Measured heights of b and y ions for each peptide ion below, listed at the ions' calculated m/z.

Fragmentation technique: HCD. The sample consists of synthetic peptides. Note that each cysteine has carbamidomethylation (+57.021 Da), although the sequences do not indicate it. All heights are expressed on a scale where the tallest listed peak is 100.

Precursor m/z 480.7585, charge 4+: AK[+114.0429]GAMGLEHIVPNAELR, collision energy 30
BEGIN PEAKS
144.605:1.0 "y2^2"
175.119:25.0 "y1"
221.624:2.0 "b4^2"
244.645:3.0 "y4^2"
288.203:100.0 "y2"
314.182:15.0 "b2"
350.193:22.0 "y6^2"
371.204:10.0 "b3"
417.246:60.0 "y3"
442.241:18.0 "b4"
488.283:67.0 "y4"
505.248:86.0 "b9^2"
524.799:5.0 "y9^2"
561.790:71.0 "b10^2"
573.281:6.0 "b5"
589.320:2.0 "y10^2"
602.326:35.0 "y5"
611.324:95.0 "b11^2"
630.303:7.0 "b6"
659.850:5.0 "b12^2"
674.373:9.0 "y12^2"
699.378:29.0 "y6"
716.872:13.0 "b13^2"
739.893:7.0 "y13^2"
743.387:4.0 "b7"
752.390:2.0 "b14^2"
798.447:8.0 "y7"
872.429:15.0 "b8"
911.531:5.0 "y8"
1009.488:8.0 "b9"
1122.572:3.0 "b10"
1221.641:6.0 "b11"
END PEAKS

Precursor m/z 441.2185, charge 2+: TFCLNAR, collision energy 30
BEGIN PEAKS
175.119:6.0 "y1"
246.156:2.0 "y2"
249.123:8.0 "b2"
317.160:5.0 "y5^2"
360.199:13.0 "y3"
390.695:3.0 "y6^2"
409.154:2.0 "b3"
473.283:29.0 "y4"
633.314:100.0 "y5"
780.382:6.0 "y6"
END PEAKS

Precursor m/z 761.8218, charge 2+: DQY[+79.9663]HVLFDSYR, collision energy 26
BEGIN PEAKS
175.119:26.0 "y1"
244.093:17.0 "b2"
338.182:5.0 "y2"
425.214:67.0 "y3"
487.122:27.0 "b3"
518.764:11.0 "y8^2"
540.241:34.0 "y4"
624.181:44.0 "b4"
640.279:50.0 "y9^2"
687.310:56.0 "y5"
704.308:46.0 "y10^2"
723.250:57.0 "b5"
800.394:100.0 "y6"
836.334:40.0 "b6"
899.462:44.0 "y7"
983.402:18.0 "b7"
1036.521:40.0 "y8"
1098.429:42.0 "b8"
1185.461:5.0 "b9"
1279.551:14.0 "y9"
END PEAKS

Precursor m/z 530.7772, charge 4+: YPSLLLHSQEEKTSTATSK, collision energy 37
BEGIN PEAKS
147.113:69.0 "y1"
234.145:56.0 "y2"
261.123:25.0 "b2"
335.193:40.0 "y3"
406.230:41.0 "y4"
478.567:23.0 "y13^3"
507.277:43.0 "y5"
594.309:72.0 "y6"
620.662:10.0 "y17^3"
648.818:43.0 "y12^2"
649.325:35.0 "b11^2"
653.013:13.0 "y18^3"
695.357:85.0 "y7"
717.347:100.0 "y13^2"
773.889:40.0 "y14^2"
823.452:28.0 "y8"
830.431:46.0 "y15^2"
886.973:8.0 "y16^2"
930.489:23.0 "y17^2"
952.495:12.0 "y9"
1081.537:8.0 "y10"
1209.596:10.0 "y11"
1296.628:41.0 "y12"
1297.642:23.0 "b11"
END PEAKS

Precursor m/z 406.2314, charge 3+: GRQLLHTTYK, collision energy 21
BEGIN PEAKS
147.113:43.0 "y1"
228.140:4.0 "b4^2"
284.682:9.0 "b5^2"
310.176:15.0 "y2"
325.169:75.0 "y5^2"
342.188:18.0 "b3"
353.211:85.0 "b6^2"
403.735:49.0 "b7^2"
411.224:19.0 "y3"
438.253:3.0 "y7^2"
454.259:57.0 "b8^2"
455.272:79.0 "b4"
502.282:2.0 "y8^2"
512.271:100.0 "y4"
535.791:53.0 "b9^2"
568.357:94.0 "b5"
649.330:67.0 "y5"
705.415:9.0 "b6"
762.414:6.0 "y6"
END PEAKS

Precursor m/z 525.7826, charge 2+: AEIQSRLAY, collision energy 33
BEGIN PEAKS
182.081:32.0 "y1"
201.087:62.0 "b2"
253.118:8.0 "y2"
314.171:6.0 "b3"
343.185:5.0 "b6^2"
369.201:2.0 "y6^2"
425.743:6.0 "y7^2"
442.230:1.0 "b4"
522.303:7.0 "y4"
609.336:68.0 "y5"
685.363:15.0 "b6"
737.394:100.0 "y6"
798.447:10.0 "b7"
850.478:71.0 "y7"
869.484:14.0 "b8"
979.521:5.0 "y8"
END PEAKS

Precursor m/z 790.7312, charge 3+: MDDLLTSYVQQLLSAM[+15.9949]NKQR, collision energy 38
BEGIN PEAKS
175.119:8.0 "y1"
247.075:22.0 "b2"
303.178:6.0 "y2"
362.102:100.0 "b3"
425.714:2.0 "y7^2"
431.272:3.0 "y3"
475.186:10.0 "b4"
545.315:7.0 "y4"
588.270:2.0 "b5"
602.827:2.0 "y10^2"
666.856:3.0 "y11^2"
689.317:3.0 "b6"
692.351:6.0 "y5"
716.390:4.0 "y12^2"
763.388:8.0 "y6"
797.922:2.0 "y13^2"
841.438:2.0 "y14^2"
850.420:26.0 "y7"
891.962:3.0 "y15^2"
948.504:2.0 "y16^2"
963.504:22.0 "y8"
1076.588:12.0 "y9"
1204.647:8.0 "y10"
1332.705:8.0 "y11"
1431.774:2.0 "y12"
END PEAKS

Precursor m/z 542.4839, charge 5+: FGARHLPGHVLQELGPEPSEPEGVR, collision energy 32
BEGIN PEAKS
175.119:12.0 "y1"
228.131:2.0 "b6^3"
279.156:45.0 "y5^2"
331.209:20.0 "y3"
341.693:6.0 "b6^2"
432.235:2.0 "b4"
435.719:19.0 "y8^2"
438.579:6.0 "b12^3"
460.251:17.0 "y4"
481.593:14.0 "b13^3"
487.259:19.0 "b9^2"
519.288:6.0 "b14^3"
536.794:18.0 "b10^2"
538.295:9.0 "b15^3"
557.304:100.0 "y5"
569.294:5.0 "b5"
593.336:16.0 "b11^2"
657.365:25.0 "b12^2"
682.378:18.0 "b6"
686.347:14.0 "y6"
721.886:67.0 "b13^2"
773.379:14.0 "y7"
778.428:17.0 "b14^2"
779.431:8.0 "b7"
806.939:45.0 "b15^2"
836.453:2.0 "b8"
855.465:2.0 "b16^2"
870.432:16.0 "y8"
919.987:11.0 "b17^2"
973.511:2.0 "b9"
1072.580:3.0 "b10"
1185.664:3.0 "b11"
END PEAKS

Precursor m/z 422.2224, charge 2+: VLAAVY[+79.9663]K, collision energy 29
BEGIN PEAKS
147.113:1.0 "y1"
213.160:24.0 "b2"
284.197:4.0 "b3"
355.234:1.0 "b4"
372.688:1.0 "y6^2"
390.142:40.0 "y2"
489.211:26.0 "y3"
560.248:28.0 "y4"
631.285:100.0 "y5"
744.369:17.0 "y6"
END PEAKS

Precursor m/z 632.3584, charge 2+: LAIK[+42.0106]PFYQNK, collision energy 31
BEGIN PEAKS
147.113:2.0 "y1"
185.128:17.0 "b2"
261.156:5.0 "y2"
298.213:7.0 "b3"
389.214:4.0 "y3"
398.703:3.0 "y6^2"
468.318:6.0 "b4"
483.756:13.0 "y7^2"
540.298:3.0 "y8^2"
552.278:10.0 "y4"
699.346:5.0 "y5"
796.399:100.0 "y6"
966.504:20.0 "y7"
1079.588:7.0 "y8"
1150.625:2.0 "y9"
END PEAKS

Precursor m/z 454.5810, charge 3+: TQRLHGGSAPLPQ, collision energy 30
BEGIN PEAKS
147.076:47.0 "y1"
230.114:2.0 "b2"
244.129:71.0 "y2"
318.682:3.0 "b5^2"
375.704:8.0 "b7^2"
419.220:23.0 "b8^2"
454.266:25.0 "y4"
454.738:100.0 "b9^2"
499.299:27.0 "b4"
503.265:45.0 "b10^2"
559.807:40.0 "b11^2"
608.333:8.0 "b12^2"
636.358:6.0 "b5"
750.401:3.0 "b7"
837.433:6.0 "b8"
908.470:29.0 "b9"
END PEAKS